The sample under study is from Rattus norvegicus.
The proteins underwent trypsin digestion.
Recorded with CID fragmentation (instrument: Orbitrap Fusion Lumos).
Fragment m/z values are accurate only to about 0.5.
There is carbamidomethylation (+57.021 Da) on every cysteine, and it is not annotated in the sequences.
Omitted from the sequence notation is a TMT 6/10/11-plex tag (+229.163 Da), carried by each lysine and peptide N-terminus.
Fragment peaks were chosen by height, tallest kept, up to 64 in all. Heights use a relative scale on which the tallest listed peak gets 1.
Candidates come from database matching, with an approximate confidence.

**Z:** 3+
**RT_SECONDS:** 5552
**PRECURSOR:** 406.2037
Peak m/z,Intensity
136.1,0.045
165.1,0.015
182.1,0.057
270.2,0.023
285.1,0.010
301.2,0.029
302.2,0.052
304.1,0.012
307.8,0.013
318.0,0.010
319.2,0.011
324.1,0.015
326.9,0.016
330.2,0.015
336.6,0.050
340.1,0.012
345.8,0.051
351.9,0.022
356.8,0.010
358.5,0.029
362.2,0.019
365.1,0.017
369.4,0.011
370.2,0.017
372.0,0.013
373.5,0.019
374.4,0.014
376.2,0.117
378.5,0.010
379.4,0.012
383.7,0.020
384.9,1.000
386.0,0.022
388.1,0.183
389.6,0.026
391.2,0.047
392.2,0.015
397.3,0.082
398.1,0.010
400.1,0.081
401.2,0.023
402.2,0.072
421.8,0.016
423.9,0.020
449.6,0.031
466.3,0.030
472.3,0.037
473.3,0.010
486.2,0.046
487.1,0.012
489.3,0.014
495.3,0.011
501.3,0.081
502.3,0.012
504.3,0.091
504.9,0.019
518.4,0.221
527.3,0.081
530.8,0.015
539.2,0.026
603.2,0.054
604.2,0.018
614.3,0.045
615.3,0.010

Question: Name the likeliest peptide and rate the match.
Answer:
1. GDVLHM(+15.99)HY, very strong, 99%

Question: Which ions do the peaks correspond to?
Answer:
* 182.1 = y1
* 603.2 = y4
* 302.2 = y4²⁺
* 402.2 = b2
* 501.3 = b3
* 614.3 = b4
* 376.2 = b5²⁺
* 518.4 = b7²⁺
* 400.1 = parent-H2O³⁺
* 136.1 = immonium Y
* 502.3 = b3+i
* 604.2 = y4+i
* 615.3 = b4+i

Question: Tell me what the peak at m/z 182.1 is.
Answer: The signal at m/z 182.1 is annotated y1: the last residue (Y), charge 1+.

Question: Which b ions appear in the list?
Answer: b2, b3, b4, b5 and b7.

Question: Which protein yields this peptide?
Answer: peptidylprolyl isomerase (Fkbp2, D3ZZR9), residues 109 to 116; it is shared, with other genes numbering 1.

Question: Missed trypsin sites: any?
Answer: Zero.